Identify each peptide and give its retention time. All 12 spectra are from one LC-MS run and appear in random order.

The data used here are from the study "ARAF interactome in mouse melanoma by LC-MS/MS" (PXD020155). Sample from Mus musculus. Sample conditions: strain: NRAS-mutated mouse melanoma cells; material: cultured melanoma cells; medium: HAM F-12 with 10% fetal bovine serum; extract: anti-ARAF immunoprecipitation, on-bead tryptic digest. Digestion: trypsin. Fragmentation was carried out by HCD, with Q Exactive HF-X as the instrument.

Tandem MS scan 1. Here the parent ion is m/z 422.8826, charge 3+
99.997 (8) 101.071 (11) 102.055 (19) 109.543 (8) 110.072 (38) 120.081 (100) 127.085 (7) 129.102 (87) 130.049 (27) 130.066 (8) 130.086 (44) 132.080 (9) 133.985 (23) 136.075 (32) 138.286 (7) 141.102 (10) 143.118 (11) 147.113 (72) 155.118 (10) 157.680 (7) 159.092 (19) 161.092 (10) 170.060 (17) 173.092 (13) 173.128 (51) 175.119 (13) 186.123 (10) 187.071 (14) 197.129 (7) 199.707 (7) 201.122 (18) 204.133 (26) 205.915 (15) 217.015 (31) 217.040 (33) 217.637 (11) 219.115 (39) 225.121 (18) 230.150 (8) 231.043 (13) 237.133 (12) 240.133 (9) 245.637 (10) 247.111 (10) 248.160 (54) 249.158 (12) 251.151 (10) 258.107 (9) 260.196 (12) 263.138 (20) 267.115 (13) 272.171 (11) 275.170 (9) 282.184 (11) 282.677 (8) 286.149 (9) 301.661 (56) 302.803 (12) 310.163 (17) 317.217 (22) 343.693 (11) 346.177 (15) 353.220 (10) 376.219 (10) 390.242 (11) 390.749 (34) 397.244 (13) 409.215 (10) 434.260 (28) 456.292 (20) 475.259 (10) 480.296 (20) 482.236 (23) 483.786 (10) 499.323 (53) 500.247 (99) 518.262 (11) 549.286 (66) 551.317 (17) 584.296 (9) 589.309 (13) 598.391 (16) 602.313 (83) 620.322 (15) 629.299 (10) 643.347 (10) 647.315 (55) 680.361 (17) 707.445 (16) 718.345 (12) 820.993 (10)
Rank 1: ERVDFADSVTK
Est. probability: 99%
Fragment annotation: 102.055 -> a1, 120.081 -> F immonium, 129.102 -> y1-18, 130.086 -> y1-17, 147.113 -> y1, 217.637 -> y4^2+, 230.150 -> y2-18, 248.160 -> y2, 286.149 -> b2, 301.661 -> y6-18^2+, 434.260 -> y4, 482.236 -> b4-18, 500.247 -> b4, 549.286 -> y5, 602.313 -> y6-18, 620.322 -> y6, 629.299 -> b5-18, 647.315 -> b5, 718.345 -> b6
Probable second peptide in the scan: M[Oxidation]KEIAEAYLGK (3+, m/z 423.56): 204.133 -> y2, 317.217 -> y3, 518.262 -> b4, 551.317 -> y5, 680.361 -> y6
Elution time: 36.6 minutes

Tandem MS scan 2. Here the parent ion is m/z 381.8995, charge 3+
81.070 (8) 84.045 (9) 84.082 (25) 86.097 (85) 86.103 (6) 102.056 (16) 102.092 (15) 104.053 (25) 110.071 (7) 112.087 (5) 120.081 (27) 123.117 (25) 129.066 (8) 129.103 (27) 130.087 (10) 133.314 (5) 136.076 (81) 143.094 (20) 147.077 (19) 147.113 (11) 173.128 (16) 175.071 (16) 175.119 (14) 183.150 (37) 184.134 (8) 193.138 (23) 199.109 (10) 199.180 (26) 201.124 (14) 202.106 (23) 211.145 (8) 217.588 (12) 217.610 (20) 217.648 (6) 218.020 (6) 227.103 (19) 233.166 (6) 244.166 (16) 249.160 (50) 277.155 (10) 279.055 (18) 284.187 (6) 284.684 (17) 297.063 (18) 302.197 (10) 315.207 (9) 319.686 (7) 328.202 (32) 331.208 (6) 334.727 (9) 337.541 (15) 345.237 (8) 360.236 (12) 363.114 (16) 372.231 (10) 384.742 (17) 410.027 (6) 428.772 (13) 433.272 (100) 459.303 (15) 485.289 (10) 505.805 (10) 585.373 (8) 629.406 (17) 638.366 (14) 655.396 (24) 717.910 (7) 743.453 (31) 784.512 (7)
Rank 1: SSLINGLVGRK
Est. probability: 99%
Fragment annotation: 84.082 -> K-17 immonium, 86.097 -> L/I immonium, 112.087 -> R-17 immonium, 129.103 -> y1-18, 130.087 -> y1-17, 147.077 -> a2, 147.113 -> y1, 175.071 -> b2, 315.207 -> y6^2+, 360.236 -> y3, 372.231 -> y7^2+, 428.772 -> y8^2+, 459.303 -> y4, 629.406 -> y6, 743.453 -> y7
Elution time: 43.1 minutes

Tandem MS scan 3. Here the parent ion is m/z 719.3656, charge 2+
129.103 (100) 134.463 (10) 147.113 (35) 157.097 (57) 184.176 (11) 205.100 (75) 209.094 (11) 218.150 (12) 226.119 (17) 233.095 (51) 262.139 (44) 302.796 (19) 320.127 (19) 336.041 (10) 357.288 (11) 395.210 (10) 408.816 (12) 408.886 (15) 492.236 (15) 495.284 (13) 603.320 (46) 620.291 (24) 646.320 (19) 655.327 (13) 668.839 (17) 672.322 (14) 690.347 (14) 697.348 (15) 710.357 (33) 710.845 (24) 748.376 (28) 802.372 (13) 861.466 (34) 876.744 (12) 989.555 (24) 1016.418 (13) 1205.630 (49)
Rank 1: TMSEKLKQTEDK
Est. probability: 99%
Fragment annotation: 129.103 -> y1-18, 147.113 -> y1, 205.100 -> a2, 233.095 -> b2, 262.139 -> y2, 320.127 -> b3, 492.236 -> y4, 495.284 -> y8^2+, 603.320 -> y10^2+, 620.291 -> y5, 646.320 -> b11^2+, 668.839 -> y11^2+, 690.347 -> b6, 710.357 -> precursor-18^2+, 710.845 -> precursor-17^2+, 748.376 -> y6, 861.466 -> y7, 989.555 -> y8, 1205.630 -> y10
Elution time: 19.3 minutes

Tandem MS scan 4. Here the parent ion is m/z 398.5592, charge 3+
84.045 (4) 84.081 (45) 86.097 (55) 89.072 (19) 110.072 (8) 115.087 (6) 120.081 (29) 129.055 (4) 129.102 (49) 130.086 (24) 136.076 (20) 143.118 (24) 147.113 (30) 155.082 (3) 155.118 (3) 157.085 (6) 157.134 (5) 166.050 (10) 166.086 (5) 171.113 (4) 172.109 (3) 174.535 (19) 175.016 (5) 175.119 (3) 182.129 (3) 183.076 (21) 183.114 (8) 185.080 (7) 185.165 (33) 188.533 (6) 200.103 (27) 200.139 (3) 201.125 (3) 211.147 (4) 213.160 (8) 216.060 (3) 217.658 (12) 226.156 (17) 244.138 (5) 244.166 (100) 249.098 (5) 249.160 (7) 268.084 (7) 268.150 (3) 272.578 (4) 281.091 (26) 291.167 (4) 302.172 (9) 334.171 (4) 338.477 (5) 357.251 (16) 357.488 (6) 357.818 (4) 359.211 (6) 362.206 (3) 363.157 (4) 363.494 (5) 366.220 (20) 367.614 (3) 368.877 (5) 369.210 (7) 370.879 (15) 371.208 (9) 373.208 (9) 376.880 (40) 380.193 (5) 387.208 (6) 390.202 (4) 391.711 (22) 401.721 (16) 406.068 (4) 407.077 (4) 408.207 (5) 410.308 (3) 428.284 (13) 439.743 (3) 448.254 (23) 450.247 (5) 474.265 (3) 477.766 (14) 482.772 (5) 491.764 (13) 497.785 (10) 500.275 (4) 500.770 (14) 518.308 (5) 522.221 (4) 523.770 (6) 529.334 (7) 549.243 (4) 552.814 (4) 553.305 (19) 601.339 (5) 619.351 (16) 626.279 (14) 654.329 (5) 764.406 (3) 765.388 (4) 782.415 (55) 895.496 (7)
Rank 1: AQVIYTRNTK
Est. probability: 99%
Fragment annotation: 84.045 -> Q-17 immonium, 84.081 -> K-17 immonium, 86.097 -> L/I immonium, 129.102 -> y1-18, 130.086 -> y1-17, 136.076 -> Y immonium, 147.113 -> y1, 172.109 -> a2, 183.076 -> b2-17, 200.103 -> b2, 362.206 -> y3, 391.711 -> y6^2+, 439.743 -> y7-17^2+, 448.254 -> y7^2+, 497.785 -> y8^2+, 518.308 -> y4, 552.814 -> y9-18^2+, 553.305 -> y9-17^2+, 601.339 -> y5-18, 619.351 -> y5, 764.406 -> y6-18, 765.388 -> y6-17, 782.415 -> y6, 895.496 -> y7
Elution time: 21.2 minutes

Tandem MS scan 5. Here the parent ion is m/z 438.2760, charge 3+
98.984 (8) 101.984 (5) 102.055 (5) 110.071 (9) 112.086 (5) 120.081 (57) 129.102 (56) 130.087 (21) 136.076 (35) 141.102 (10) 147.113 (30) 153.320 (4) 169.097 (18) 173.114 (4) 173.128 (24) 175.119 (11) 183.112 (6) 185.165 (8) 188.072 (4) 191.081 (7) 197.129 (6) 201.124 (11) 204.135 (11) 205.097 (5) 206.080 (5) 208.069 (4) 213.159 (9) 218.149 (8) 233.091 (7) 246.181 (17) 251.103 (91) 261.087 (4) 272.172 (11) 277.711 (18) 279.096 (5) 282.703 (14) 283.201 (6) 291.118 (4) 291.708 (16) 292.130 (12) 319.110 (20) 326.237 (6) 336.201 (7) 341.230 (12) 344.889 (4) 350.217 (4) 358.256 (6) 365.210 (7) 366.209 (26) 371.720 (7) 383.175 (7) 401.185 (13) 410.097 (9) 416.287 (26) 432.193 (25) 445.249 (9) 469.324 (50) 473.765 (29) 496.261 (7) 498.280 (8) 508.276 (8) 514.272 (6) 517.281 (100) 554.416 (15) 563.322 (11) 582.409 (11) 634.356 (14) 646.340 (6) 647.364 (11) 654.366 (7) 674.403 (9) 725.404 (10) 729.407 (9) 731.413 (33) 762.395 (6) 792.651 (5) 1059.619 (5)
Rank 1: RALKIPAMTIAK
Est. probability: 99%
Fragment annotation: 112.086 -> R-17 immonium, 129.102 -> y1-18, 130.087 -> y1-17, 147.113 -> y1, 201.124 -> y2-17, 218.149 -> y2, 282.703 -> b5-18^2+, 291.708 -> b5^2+, 341.230 -> b3, 366.209 -> y7^2+, 401.185 -> int(PAMT), 469.324 -> b4, 514.272 -> int(PAMTI), 554.416 -> a5, 563.322 -> y5, 582.409 -> b5, 634.356 -> y6, 731.413 -> y7
Elution time: 40.8 minutes

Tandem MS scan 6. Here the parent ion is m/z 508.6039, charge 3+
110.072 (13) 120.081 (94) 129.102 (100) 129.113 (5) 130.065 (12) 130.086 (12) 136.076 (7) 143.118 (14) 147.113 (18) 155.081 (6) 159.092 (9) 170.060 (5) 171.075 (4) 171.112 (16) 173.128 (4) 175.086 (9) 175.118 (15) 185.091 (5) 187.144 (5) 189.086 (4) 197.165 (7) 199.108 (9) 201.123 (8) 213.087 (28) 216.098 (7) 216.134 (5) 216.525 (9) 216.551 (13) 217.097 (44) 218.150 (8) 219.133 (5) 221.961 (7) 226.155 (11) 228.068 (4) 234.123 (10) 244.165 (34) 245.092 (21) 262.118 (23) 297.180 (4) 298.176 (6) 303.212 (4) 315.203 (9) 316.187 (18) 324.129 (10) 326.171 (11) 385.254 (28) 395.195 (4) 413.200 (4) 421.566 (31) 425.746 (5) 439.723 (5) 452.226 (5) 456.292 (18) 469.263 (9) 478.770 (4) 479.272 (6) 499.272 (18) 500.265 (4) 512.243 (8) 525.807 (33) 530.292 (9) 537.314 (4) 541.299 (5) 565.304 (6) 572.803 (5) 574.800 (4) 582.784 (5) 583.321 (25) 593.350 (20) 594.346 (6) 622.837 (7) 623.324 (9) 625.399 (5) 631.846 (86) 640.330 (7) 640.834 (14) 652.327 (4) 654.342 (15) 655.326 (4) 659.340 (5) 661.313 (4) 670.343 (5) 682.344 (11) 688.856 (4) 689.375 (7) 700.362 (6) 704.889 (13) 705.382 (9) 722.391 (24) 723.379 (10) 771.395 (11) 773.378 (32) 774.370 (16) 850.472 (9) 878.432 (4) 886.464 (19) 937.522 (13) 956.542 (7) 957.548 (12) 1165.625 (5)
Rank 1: FNPDLSKEHAPIR
Est. probability: 99%
Fragment annotation: 110.072 -> H immonium, 120.081 -> F immonium, 129.113 -> R immonium, 175.118 -> y1, 234.123 -> a2, 245.092 -> b2-17, 262.118 -> b2, 297.180 -> y5^2+, 326.171 -> int(PDL), 385.254 -> y3, 413.200 -> int(PDLS), 421.566 -> y11^3+, 425.746 -> y7^2+, 456.292 -> y4, 469.263 -> y8^2+, 525.807 -> y9^2+, 541.299 -> int(PDLSK), 574.800 -> y10-17^2+, 583.321 -> y10^2+, 593.350 -> y5, 622.837 -> y11-18^2+, 623.324 -> y11-17^2+, 631.846 -> y11^2+, 670.343 -> int(PDLSKE), 688.856 -> y12^2+, 722.391 -> y6, 937.522 -> y8, 1165.625 -> y10
Probable second peptide in the scan: KLNESQAPK (2+, m/z 507.78): 147.113 -> y1, 244.165 -> y2, 315.203 -> y3, 530.292 -> y5, 700.362 -> b6, 771.395 -> b7, 773.378 -> y7, 886.464 -> y8
Elution time: 35.3 minutes

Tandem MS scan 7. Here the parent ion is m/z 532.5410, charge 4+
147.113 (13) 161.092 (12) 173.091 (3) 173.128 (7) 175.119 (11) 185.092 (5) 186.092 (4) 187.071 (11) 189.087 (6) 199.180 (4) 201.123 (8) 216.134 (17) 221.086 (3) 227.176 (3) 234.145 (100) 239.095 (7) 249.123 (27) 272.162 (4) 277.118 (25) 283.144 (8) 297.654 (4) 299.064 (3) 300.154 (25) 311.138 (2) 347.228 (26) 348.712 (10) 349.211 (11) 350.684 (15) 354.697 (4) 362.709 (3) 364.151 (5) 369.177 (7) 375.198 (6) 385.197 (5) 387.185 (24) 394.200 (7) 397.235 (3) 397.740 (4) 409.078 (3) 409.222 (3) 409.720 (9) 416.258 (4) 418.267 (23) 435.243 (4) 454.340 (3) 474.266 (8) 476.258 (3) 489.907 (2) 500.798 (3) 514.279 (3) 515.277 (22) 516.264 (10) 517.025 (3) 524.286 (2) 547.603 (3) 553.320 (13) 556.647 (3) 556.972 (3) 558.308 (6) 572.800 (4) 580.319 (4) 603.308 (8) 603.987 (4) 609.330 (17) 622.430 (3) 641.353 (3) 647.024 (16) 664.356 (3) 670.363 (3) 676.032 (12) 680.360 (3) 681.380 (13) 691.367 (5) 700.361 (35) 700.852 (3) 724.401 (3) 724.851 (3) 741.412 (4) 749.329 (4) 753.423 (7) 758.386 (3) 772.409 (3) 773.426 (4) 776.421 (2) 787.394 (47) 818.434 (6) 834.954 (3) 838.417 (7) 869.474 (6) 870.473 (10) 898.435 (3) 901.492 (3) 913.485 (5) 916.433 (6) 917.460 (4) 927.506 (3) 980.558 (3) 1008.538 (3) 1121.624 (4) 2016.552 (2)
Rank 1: TSLSAGPRLEPSLHQHQLR
Est. probability: 99%
Fragment annotation: 161.092 -> a2, 175.119 -> y1, 189.087 -> b2, 409.720 -> y6^2+, 416.258 -> y3, 553.320 -> y4, 556.647 -> y14^3+, 558.308 -> y9^2+, 580.319 -> y15^3+, 609.330 -> y16^3+, 647.024 -> y17^3+, 664.356 -> y5-17, 670.363 -> y11-18^2+, 676.032 -> y18^3+, 681.380 -> y5, 818.434 -> y6, 913.485 -> y16^2+
Probable second peptide in the scan: FESPEVAER (2+, m/z 532.26): 277.118 -> b2, 364.151 -> b3, 375.198 -> y3, 474.266 -> y4, 603.308 -> y5, 700.361 -> y6, 787.394 -> y7, 916.433 -> y8
Elution time: 36.0 minutes

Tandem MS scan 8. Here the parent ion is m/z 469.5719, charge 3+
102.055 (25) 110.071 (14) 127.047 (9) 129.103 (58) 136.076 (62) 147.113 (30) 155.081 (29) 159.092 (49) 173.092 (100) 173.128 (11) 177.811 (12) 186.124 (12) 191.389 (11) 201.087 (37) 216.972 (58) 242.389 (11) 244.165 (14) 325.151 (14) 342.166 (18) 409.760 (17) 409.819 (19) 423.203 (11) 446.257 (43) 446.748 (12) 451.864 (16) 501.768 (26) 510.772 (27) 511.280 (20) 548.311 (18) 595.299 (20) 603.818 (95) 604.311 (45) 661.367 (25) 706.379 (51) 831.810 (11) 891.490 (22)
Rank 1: AEWEGKGTASRSK
Est. probability: 99%
Fragment annotation: 102.055 -> E immonium, 129.103 -> y1-18, 147.113 -> y1, 159.092 -> W immonium, 173.092 -> a2, 186.124 -> int(GK), 201.087 -> b2, 342.166 -> b6-18^2+, 446.257 -> y9^2+, 501.768 -> y10-18^2+, 510.772 -> y10^2+, 548.311 -> y5, 595.299 -> y11-17^2+, 603.818 -> y11^2+, 706.379 -> y7, 891.490 -> y9
Elution time: 17.1 minutes

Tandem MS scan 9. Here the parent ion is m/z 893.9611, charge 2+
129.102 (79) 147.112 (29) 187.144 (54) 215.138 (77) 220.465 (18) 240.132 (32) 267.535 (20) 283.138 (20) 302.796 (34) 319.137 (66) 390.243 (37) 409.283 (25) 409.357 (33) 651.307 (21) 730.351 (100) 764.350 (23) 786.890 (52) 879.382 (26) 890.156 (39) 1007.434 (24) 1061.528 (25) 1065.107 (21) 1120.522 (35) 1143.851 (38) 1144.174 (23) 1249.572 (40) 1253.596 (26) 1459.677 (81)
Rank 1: TLLPLELQDDGSDSRK
Est. probability: 99%
Fragment annotation: 129.102 -> y1-18, 147.112 -> y1, 187.144 -> a2, 215.138 -> b2, 390.243 -> y3, 730.351 -> y13^2+, 764.350 -> y7, 786.890 -> y14^2+, 879.382 -> y8, 1007.434 -> y9, 1120.522 -> y10, 1249.572 -> y11, 1459.677 -> y13
Elution time: 61.2 minutes

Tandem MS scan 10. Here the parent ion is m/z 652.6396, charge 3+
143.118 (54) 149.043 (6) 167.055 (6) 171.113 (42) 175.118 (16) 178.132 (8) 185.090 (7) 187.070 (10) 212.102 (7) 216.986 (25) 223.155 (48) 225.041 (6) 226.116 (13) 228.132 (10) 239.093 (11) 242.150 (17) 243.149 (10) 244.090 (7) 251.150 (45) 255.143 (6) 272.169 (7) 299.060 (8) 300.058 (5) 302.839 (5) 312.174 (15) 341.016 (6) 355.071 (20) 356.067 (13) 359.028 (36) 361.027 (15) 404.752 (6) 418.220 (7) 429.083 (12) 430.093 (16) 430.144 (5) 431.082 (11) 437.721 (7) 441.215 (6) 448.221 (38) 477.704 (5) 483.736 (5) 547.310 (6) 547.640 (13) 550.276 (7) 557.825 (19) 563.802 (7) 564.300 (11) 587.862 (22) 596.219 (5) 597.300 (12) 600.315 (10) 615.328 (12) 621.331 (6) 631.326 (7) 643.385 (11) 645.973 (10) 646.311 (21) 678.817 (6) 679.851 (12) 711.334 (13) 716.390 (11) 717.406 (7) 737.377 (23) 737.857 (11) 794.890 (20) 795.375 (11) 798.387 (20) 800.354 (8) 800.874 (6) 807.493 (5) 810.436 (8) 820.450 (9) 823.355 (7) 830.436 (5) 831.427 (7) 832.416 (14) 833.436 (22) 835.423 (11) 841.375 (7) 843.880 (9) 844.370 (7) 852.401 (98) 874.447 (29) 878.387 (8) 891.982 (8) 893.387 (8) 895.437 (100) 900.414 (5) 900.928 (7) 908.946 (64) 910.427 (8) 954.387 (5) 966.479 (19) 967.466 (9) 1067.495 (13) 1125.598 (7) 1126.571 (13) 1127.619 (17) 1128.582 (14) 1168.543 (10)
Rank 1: GLGEDQSTTTAPSNGVEHR
Est. probability: 99%
Fragment annotation: 143.118 -> a2, 171.113 -> b2, 175.118 -> y1, 228.132 -> b3, 312.174 -> y2, 441.215 -> y3, 448.221 -> y8^2+, 483.736 -> y9^2+, 597.300 -> y5, 678.817 -> y13^2+, 711.334 -> y6, 798.387 -> y7, 800.354 -> y15^2+, 878.387 -> y8-17, 893.387 -> y17^2+, 895.437 -> y8, 966.479 -> y9, 1067.495 -> y10, 1168.543 -> y11
Elution time: 29.2 minutes

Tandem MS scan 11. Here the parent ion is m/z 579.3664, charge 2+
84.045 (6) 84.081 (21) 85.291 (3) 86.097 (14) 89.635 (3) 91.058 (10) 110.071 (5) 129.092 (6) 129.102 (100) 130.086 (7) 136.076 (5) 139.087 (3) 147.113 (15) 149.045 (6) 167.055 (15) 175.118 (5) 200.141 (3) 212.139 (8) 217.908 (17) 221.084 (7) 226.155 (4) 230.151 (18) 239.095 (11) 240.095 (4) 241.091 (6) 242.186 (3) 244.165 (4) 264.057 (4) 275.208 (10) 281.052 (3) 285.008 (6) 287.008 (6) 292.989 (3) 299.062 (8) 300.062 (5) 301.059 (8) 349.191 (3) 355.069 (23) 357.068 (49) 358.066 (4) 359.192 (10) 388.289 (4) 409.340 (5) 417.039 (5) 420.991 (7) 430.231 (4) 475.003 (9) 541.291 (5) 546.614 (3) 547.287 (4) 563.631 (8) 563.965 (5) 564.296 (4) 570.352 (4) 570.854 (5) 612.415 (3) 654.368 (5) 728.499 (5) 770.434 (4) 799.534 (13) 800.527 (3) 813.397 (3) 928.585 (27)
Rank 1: TKEAVQLLKK
Est. probability: 99%
Fragment annotation: 84.045 -> E-18 immonium, 84.081 -> K-17 immonium, 86.097 -> L/I immonium, 129.102 -> y1-18, 130.086 -> y1-17, 147.113 -> y1, 212.139 -> b2-18, 230.151 -> b2, 275.208 -> y2, 359.192 -> b3, 388.289 -> y3, 430.231 -> b4, 570.352 -> precursor-18^2+, 570.854 -> precursor-17^2+, 612.415 -> y5-17, 728.499 -> y6, 770.434 -> b7, 799.534 -> y7, 928.585 -> y8
Elution time: 23.0 minutes

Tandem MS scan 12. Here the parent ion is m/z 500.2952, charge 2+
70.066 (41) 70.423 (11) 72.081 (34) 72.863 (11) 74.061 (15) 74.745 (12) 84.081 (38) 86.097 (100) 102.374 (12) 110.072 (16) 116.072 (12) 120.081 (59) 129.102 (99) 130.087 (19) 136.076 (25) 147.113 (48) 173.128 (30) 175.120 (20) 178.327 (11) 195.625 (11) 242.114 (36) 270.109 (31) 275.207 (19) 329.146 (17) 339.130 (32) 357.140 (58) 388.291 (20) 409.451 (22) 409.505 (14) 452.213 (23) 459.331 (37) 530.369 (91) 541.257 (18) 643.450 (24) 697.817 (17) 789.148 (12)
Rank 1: DGPVATALKK
Est. probability: 95%
Fragment annotation: 70.066 -> P immonium, 72.081 -> V immonium, 74.061 -> T immonium, 84.081 -> K-17 immonium, 86.097 -> L/I immonium, 129.102 -> y1-18, 130.087 -> y1-17, 147.113 -> y1, 242.114 -> a3, 270.109 -> b3, 275.207 -> y2, 388.291 -> y3, 459.331 -> y4, 541.257 -> b6
Elution time: 50.9 minutes